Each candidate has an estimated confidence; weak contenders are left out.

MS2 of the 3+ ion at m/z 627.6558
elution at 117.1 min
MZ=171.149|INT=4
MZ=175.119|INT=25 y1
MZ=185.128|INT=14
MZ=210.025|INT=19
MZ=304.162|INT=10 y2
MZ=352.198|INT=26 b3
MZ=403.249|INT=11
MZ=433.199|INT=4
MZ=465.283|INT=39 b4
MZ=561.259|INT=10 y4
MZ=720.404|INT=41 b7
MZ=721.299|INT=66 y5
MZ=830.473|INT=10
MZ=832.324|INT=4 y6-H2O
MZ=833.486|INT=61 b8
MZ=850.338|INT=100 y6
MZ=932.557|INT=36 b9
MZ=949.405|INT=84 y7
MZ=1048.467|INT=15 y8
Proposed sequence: ITHLPTGIVVEC[Carbamidomethyl]QEER
Confidence: firm
Other contenders: none
PTMs: carbamidomethylation on C12
Formula: C80H133N23O27S
Calculated mass: 1879.9462 Da
Precursor mass error: -0.3 ppm
Intensity explained: 89%
Bonds covered: 10 of 15
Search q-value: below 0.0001
Source protein: Peptide chain release factor 1 (prfA, Q88PW5)
Protein positions: 248-263
Order not shown by the fragments: I1-H3, P5-G7, Q13-E14

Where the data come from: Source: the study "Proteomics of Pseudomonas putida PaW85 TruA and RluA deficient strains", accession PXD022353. The sample under study is from Pseudomonas putida KT2440. Proteolysis: trypsin. Recorded on LTQ Orbitrap XL.